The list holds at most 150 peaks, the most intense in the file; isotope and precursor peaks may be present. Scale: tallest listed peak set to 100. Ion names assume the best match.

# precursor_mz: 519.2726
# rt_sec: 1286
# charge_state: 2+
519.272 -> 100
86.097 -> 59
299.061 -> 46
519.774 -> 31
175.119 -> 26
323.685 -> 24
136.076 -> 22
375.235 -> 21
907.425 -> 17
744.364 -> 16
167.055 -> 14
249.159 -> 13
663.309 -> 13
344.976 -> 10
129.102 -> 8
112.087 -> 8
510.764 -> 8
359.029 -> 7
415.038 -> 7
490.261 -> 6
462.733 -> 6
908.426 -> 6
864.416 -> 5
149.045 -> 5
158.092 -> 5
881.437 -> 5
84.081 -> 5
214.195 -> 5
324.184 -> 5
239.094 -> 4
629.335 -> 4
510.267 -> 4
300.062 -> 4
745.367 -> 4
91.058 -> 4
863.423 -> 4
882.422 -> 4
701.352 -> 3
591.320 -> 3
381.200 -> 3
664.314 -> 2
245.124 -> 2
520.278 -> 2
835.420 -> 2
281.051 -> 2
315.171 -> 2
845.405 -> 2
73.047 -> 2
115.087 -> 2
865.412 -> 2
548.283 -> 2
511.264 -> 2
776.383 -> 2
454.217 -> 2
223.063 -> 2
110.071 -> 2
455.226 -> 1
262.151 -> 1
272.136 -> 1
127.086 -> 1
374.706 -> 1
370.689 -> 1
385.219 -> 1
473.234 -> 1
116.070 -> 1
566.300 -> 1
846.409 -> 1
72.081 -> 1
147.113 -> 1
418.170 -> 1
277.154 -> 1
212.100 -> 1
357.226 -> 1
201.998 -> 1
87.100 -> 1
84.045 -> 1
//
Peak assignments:
175.119	y1
262.151	y2
375.235	y3
490.261	y4
323.685	y5++
381.200	y6++
462.733	y7++
277.154	b2
548.283	b4
663.309	b5
863.423	b7
158.092	y1-NH3
245.124	y2-NH3
357.226	y3-H2O
473.234	y4-NH3
629.335	y5-NH3
315.171	y5-NH3++
744.364	y6-NH3
907.425	y7-NH3
454.217	y7-NH3++
249.159	a2
510.267	precursor-H2O++
519.272	precursor++
272.136	int(DR)
385.219	int(RDL)
86.097	Imm-L/I
112.087	Imm-R-NH3
136.076	Imm-Y
87.100	Imm-L/I 13C
324.184	y5++ 13C
519.774	precursor++ 13C
520.278	precursor++ 13C2
664.314	b5 13C
745.367	y6-NH3 13C
908.426	y7-NH3 13C
Shortlist:
- IYDRDLSR [0.99]
Modified residues: none
Calculated monoisotopic mass: 1036.5302 Da
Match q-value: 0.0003
Residues the ladder does not order: none

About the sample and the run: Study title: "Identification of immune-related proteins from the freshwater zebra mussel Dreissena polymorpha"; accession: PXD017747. The analysed material came from Dreissena polymorpha. Protease: trypsin. Run on Q Exactive HF.